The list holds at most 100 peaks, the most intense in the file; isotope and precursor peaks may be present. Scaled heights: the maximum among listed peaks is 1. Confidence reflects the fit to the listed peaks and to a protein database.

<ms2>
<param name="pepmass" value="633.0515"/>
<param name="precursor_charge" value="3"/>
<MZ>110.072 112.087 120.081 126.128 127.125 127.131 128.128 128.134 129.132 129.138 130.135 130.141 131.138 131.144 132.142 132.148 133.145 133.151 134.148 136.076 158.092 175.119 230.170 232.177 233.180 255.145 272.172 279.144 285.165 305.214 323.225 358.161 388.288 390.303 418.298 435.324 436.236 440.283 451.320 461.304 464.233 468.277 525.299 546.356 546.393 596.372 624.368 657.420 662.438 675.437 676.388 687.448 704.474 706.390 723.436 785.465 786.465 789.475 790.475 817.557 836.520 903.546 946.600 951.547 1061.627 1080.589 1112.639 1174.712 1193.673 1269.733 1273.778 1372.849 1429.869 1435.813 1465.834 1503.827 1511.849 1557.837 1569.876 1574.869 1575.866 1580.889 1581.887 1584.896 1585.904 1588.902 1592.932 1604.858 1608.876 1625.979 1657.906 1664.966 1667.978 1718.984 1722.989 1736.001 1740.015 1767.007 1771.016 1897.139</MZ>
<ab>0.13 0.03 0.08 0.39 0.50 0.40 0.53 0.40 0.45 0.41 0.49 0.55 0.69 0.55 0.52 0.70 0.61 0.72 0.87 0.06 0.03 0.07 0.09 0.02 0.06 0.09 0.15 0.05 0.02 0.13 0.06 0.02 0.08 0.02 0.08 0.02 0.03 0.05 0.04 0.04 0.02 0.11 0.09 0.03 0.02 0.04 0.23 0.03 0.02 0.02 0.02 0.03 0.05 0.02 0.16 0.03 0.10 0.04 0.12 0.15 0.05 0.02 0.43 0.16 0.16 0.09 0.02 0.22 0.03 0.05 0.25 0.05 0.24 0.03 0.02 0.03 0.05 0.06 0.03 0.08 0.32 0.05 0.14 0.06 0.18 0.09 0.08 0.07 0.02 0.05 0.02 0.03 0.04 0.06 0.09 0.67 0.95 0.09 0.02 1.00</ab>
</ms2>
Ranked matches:
- [TMTpro]-YGVVLDEIK[TMTpro]PR	confident, 99%
PTMs: a TMTpro tag on the N-terminus and a TMTpro tag on K9; Chemical formula: C75[13C]14H147N17[15N]4O23; Theoretical neutral mass: 1896.1330 Da; Matched intensity: 74%; Cleavages seen: 10 of 10; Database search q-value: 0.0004; Protein: Coatomer subunit epsilon (COPE, A0A9F2R7L5); Protein's organism: Python bivittatus; Neutral mass: 1896.133 Da; Residues the ladder does not order: none
Peak labels: 112.09: R-17 immonium | 126.13: tag reporter | 127.13: tag reporter | 127.13: tag reporter | 128.13: tag reporter | 128.13: tag reporter | 129.13: tag reporter | 129.14: tag reporter | 130.14: tag reporter | 130.14: tag reporter | 131.14: tag reporter | 131.14: tag reporter | 132.14: tag reporter | 132.15: tag reporter | 133.15: tag reporter | 133.15: tag reporter | 134.15: tag reporter | 136.08: Y immonium | 158.09: y1-17 | 175.12: y1 | 255.15: y2-17 | 272.17: y2 | 305.21: whole tag | 358.16: int. LDE | 440.28: a1 | 468.28: b1 | 525.30: b2 | 596.37: a3 | 624.37: b3 | 675.44: int. EIK[TMTpro] | 687.45: y3-17 | 704.47: y3 | 723.44: b4 | 817.56: y4 | 836.52: b5 | 946.60: y5 | 951.55: b6 | 1061.63: y6 | 1080.59: b7 | 1174.71: y7 | 1193.67: b8 | 1273.78: y8 | 1372.85: y9 | 1429.87: y10 | 1625.98: b9 | 1897.14: precursor

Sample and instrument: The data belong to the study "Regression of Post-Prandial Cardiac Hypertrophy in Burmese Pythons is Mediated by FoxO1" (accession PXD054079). Sample species: Python bivittatus. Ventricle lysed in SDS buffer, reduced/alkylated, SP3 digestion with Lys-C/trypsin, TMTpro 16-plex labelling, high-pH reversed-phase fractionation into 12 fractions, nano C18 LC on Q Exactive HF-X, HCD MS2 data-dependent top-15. Recorded for this sample: material: heart ventricle tissue; mixed: pooled feeding timepoints (TMT multiplex). The protein sample was treated with trypsin for digestion. Instrument: Q Exactive HF-X. Multiply charged fragments may be listed at their singly charged m/z, since the data were charge-deconvoluted.